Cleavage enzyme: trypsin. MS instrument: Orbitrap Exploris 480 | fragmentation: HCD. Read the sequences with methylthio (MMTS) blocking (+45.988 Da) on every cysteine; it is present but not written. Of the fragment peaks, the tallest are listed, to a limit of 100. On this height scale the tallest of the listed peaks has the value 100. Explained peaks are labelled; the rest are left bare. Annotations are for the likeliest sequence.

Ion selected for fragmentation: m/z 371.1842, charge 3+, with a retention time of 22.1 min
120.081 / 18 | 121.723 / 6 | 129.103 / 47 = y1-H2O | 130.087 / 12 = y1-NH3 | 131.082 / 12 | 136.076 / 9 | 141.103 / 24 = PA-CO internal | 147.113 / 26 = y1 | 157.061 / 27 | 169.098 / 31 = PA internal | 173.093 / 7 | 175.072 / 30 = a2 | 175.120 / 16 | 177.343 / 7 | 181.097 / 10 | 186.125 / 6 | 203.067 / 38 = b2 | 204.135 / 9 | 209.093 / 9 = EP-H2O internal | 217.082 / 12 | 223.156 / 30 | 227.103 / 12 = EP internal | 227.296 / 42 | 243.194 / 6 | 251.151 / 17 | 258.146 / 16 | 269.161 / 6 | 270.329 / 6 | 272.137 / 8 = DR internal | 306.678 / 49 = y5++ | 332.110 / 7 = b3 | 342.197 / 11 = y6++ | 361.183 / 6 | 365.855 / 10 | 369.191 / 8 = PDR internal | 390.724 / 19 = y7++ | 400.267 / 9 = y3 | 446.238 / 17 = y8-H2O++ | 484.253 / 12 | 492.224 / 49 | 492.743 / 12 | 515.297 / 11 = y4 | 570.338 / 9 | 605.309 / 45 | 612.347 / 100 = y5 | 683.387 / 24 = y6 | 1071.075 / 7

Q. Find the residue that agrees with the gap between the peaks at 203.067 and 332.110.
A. Subtraction gives 129.043, which matches the residue mass of glutamate (E) (129.043).

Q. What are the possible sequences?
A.
* SDEPAPDRPK	99%

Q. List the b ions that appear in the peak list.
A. b2 and b3.

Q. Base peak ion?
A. m/z 612.347, ion y5, the last 5 residues (PDRPK), charge 1+.